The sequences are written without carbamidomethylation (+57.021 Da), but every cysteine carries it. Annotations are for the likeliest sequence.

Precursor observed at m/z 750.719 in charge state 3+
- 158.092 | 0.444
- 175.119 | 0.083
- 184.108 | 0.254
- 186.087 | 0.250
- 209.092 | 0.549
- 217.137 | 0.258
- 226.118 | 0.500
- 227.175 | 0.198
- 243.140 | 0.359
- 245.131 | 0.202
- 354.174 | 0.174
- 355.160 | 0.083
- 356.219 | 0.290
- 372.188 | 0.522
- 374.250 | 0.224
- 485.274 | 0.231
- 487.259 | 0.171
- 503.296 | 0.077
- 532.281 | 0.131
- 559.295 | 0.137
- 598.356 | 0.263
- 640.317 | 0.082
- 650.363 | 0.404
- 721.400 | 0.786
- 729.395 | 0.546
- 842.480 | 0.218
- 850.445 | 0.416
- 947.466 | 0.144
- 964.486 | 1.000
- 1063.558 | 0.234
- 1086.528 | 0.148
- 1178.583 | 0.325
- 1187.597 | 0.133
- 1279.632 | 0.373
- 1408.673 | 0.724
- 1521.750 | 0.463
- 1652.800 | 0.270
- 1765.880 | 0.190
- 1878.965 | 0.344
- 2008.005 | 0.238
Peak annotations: internal LM-CO (217.137), b(2)-NH3 (226.118), internal LL (227.175), b(4)++ (243.140), internal LM (245.131), b(3)-H2O (354.174), b(3)-NH3 (355.160), internal ELL (356.219), b(3) (372.188), y(3) (374.250), b(4) (485.274), internal ELLM (487.259), y(4) (503.296), y(9)++ (532.281), b(5) (598.356), y(11)++ (640.317), y(5) (650.363), y(6) (721.400), b(6) (729.395), b(7) (842.480), y(7) (850.445), y(8)-NH3 (947.466), y(8) (964.486), y(9) (1063.558), y(10) (1178.583), b(10) (1187.597), y(11) (1279.632), y(12) (1408.673), y(13) (1521.750), y(14) (1652.800), y(15) (1765.880), y(16) (1878.965), y(17) (2008.005)
Peptide: NKELLMIETDVNEAFERAK (prob. 99%)
Elemental formula: C97H160N26O33S
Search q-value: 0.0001
From protein: A-type ATP synthase subunit E (atpE, A0A060HIZ5)
Species: Nitrososphaera viennensis

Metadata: This sample is of Nitrososphaera viennensis EN76 origin. Biomass filtered, bead-beating lysis, TRIzol protein extraction, methanol/acetone wash, in-solution Lys-C/trypsin digestion, desalting; 0.5 µg peptides on EASY-Spray C18, label-free DDA HCD on Q Exactive Plus. The sample: strain: EN76; material: cells; treatment: copper limitation (TETA chelator); time: 13 days; extract: TRIzol protein extract. The digestion used trypsin. Instrument: Q Exactive Plus. These are deconvoluted peaks, so an ion of higher charge, the precursor included, can appear at its 1+ m/z.